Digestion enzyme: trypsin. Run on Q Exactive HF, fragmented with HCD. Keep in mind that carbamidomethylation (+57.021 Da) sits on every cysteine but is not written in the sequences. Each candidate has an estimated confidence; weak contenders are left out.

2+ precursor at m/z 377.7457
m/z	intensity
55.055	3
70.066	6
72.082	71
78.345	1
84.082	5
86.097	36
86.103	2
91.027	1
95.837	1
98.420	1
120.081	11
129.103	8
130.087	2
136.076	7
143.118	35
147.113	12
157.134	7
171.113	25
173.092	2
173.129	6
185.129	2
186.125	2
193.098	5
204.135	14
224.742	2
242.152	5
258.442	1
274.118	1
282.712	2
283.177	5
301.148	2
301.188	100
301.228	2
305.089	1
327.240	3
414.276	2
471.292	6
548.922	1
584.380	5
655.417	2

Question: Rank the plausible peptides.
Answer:
* VALGIPGK (confidence 0.99)

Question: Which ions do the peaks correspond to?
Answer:
mz,ion
147.113,y1 +K
204.135,y2 +G
301.188,y3 +P
414.276,y4 +I
471.292,y5 +G
584.380,y6 +L
655.417,y7 +A
171.113,b2 +VA
129.103,y1-H2O
130.087,y1-NH3
186.125,y2-H2O
283.177,y3-H2O
143.118,a2
157.134,internal AL-CO
185.129,internal AL
242.152,internal ALG
70.066,immonium P
72.082,immonium V
84.082,immonium K-NH3
86.097,immonium L/I

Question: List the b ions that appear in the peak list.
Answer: b2.